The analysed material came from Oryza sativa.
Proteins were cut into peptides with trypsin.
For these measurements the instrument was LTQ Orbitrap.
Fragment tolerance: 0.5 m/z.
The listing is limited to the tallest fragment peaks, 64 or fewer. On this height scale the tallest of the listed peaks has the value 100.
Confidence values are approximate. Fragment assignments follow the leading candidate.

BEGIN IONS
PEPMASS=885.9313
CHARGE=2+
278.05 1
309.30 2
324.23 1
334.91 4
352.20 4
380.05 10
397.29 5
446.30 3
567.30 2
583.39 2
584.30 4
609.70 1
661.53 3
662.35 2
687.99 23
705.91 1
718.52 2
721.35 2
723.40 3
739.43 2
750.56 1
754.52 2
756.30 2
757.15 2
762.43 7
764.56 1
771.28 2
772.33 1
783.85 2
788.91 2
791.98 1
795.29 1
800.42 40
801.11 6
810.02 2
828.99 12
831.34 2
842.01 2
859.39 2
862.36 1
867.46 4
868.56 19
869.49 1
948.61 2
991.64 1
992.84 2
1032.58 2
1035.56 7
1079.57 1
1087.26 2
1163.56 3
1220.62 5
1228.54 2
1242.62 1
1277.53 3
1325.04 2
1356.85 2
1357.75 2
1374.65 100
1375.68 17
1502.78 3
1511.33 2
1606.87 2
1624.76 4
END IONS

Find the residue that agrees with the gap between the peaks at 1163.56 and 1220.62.
Here the gap is 57.06, a match for glycine (G) with its residue mass of 57.02.

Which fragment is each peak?
ion	m/z
b5-NH3+	380.05
b5+	397.29
y3+	446.30
y5+	661.53
y5+ iso1	662.35
y12++	687.99
y13++	723.40
y6+	762.43
y15++	800.42
y16++	828.99
y7+	948.61
y8+	1035.56
y9+	1163.56
y10+	1220.62
y11+	1277.53
y12+	1374.65
y12+ iso1	1375.68
y14+	1502.78
b16+	1624.76

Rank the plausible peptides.
  NGPGAPGGQSWTSQWLK 99%

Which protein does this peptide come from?
Probable L-ascorbate peroxidase 6, chloroplastic/mitochondrial (APX6, P0C0L1), residues 220 to 236; the same sequence is also encoded elsewhere (other genes: 1).